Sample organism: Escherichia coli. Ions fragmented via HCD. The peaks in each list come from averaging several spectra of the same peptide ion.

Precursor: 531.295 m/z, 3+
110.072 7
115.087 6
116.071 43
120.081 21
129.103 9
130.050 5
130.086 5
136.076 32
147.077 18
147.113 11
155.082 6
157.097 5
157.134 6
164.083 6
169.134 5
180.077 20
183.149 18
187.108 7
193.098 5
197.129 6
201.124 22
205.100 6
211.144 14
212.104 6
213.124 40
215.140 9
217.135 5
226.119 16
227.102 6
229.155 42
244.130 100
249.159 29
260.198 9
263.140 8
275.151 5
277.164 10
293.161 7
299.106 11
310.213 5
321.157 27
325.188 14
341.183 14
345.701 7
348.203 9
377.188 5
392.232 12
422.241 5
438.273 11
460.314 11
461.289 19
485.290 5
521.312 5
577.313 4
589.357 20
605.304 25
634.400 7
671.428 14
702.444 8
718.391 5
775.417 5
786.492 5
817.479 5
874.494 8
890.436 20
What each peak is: y1 +K = 147.113; y2 +L = 260.198; y4 +SL = 460.314; y5 +E = 589.357; y6 +I = 702.444; y7 +D = 817.479; y8 +G = 874.494; b3 +GYR = 377.188; b5 +VE = 605.304; b6 +L = 718.391; b7 +G = 775.417; b8 +D = 890.436; y1-H2O = 129.103; y1-NH3 = 130.086; y9-H2O²⁺ = 485.290; a2 = 193.098; a5 = 577.313; Y immonium = 136.076
Leading candidate: GYRVELGDIESLLK
Chance of being right: 99%
Other possibilities: n/a
Cleavages seen: 9 of 13